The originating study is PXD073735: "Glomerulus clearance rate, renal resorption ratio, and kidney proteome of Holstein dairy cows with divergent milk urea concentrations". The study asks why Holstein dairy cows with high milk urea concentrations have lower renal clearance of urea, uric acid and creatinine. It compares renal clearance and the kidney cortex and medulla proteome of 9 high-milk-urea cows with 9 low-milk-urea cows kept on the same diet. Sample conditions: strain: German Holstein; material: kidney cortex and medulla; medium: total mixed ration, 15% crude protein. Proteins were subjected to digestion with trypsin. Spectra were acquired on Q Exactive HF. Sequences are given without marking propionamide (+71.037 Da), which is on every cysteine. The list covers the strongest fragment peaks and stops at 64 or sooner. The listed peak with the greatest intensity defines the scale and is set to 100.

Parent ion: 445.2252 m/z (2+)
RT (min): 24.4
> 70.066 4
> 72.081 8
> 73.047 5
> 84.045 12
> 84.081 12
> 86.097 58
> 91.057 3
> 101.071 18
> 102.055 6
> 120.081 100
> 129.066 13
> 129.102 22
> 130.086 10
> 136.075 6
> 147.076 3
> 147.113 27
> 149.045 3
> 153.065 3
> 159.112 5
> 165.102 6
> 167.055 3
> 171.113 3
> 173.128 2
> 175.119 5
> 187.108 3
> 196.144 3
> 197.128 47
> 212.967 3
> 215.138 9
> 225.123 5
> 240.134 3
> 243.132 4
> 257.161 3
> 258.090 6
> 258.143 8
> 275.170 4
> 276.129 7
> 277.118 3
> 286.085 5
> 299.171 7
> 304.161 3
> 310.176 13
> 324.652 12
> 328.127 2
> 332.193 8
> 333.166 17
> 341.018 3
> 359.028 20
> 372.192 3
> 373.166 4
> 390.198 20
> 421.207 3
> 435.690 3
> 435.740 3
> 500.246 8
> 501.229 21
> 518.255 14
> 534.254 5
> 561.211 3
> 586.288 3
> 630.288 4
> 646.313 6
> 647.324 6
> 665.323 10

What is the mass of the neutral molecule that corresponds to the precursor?
888.436 Da, which is the difference m/z − 1.00728 multiplied by 2.

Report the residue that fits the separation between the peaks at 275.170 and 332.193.
A difference of 57.023 is observed; it matches glycine (G), residue mass 57.021.

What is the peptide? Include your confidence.
KGEGEGGQK
Reliability: 90%

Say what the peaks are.
84.045 (E-H2O immonium), 84.081 (K-NH3 immonium), 101.071 (Q immonium), 102.055 (E immonium), 129.102 (y1-H2O), 130.086 (y1-NH3), 147.113 (y1), 257.161 (y2-H2O), 258.143 (y2-NH3), 275.170 (y2), 332.193 (y3), 500.246 (y5-H2O), 501.229 (b5), 518.255 (y5)

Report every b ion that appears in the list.
b5.

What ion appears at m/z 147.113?
m/z 147.113 is y1: the last residue (K), charge 1+.